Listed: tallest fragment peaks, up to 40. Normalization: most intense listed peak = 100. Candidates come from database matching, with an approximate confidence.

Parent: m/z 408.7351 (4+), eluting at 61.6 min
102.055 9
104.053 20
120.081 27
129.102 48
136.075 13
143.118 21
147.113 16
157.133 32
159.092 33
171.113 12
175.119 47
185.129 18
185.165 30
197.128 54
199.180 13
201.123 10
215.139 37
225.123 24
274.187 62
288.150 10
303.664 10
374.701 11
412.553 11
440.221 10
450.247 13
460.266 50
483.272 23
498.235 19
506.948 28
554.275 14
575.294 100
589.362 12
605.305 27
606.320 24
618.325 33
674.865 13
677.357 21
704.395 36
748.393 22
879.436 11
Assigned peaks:
mz,ion
175.119,y1
606.320,y5
303.664,y5(2+)
677.357,y6
748.393,y7
374.701,y7(2+)
879.436,y8
440.221,y8(2+)
554.275,y10(2+)
618.325,y11(2+)
412.553,y11(3+)
674.865,y12(2+)
450.247,y12(3+)
483.272,y13(3+)
506.948,y14(3+)
185.129,b2
157.133,a2
102.055,Imm-E
104.053,Imm-M
Interpretation: LAVLKEVMAASDKTR
Estimated probability: 0.99
Competing matches: none
PTMs: none; Molecular formula: C70H126N20O22S; Calculated mass: 1630.9076 Da; Intensity explained: 36%; Precursor neutral mass: 1630.911 Da; Residues whose order the peaks leave open: E6-V7, S11-T14

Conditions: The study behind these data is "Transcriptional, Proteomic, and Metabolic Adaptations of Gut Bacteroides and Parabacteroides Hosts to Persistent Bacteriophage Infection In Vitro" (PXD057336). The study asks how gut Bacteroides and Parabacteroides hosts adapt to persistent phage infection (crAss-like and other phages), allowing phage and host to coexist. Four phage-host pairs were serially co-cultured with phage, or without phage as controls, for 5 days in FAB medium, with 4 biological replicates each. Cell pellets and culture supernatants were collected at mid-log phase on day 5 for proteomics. Protein digestion was performed with trypsin. Spectra were acquired by HCD fragmentation; the instrument was Orbitrap Exploris 480.